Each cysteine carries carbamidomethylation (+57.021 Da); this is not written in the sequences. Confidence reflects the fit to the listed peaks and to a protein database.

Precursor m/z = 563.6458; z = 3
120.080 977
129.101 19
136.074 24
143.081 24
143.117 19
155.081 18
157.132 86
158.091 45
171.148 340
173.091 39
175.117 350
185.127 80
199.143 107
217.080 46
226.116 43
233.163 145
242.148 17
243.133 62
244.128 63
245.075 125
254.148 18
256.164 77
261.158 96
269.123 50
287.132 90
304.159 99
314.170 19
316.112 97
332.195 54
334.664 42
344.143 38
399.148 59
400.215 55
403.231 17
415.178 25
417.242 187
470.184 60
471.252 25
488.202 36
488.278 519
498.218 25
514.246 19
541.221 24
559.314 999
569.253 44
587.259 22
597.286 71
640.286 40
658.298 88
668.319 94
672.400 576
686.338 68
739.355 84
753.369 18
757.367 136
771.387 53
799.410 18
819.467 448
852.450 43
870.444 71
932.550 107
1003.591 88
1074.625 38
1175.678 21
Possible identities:
#1 VVDEATAALFLAALER: 99%
Modified residues: none | Calculated monoisotopic mass: 1687.9145 Da | Backbone bonds with an ion: 13 of 15 | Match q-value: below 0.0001 | Species: Phaeodactylum tricornutum | Residues the ladder does not order: E4-A5
Assignments: {"559.31": "y5", "120.08": "immonium F", "672.40": "y6", "488.28": "y4", "819.47": "y7", "175.12": "y1", "171.15": "a2", "417.24": "y3", "233.16": "internal LF-CO", "757.37": "b8", "245.08": "internal DE", "199.14": "b2", "932.55": "y8", "304.16": "y2", "316.11": "internal DEA", "261.16": "internal LF", "668.32": "b7-H2O", "287.13": "y2-NH3", "1003.59": "y9", "157.13": "internal AL-CO", "739.36": "b8-H2O", "185.13": "internal AL", "256.16": "internal AAL", "597.29": "b6-H2O", "870.44": "b9", "686.34": "b7", "244.13": "internal ATA", "243.13": "internal LE", "400.22": "y3-NH3", "332.20": "internal ALF", "217.08": "internal DE-CO", "158.09": "y1-NH3", "226.12": "internal ATA-H2O", "852.45": "b9-H2O", "173.09": "internal AT", "1074.63": "y10", "344.14": "internal VDE", "415.18": "internal VDEA", "471.25": "y4-NH3", "143.08": "internal AA", "1175.68": "y11", "514.25": "b5", "314.17": "b3", "155.08": "internal AT-H2O", "403.23": "internal AALF"}

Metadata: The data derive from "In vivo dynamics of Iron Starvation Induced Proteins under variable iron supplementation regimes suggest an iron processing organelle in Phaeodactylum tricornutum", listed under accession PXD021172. Organism: Phaeodactylum tricornutum. Conditions of this sample: material: cells. Proteins were digested with trypsin. The experiment used Q Exactive Plus as its mass spectrometer.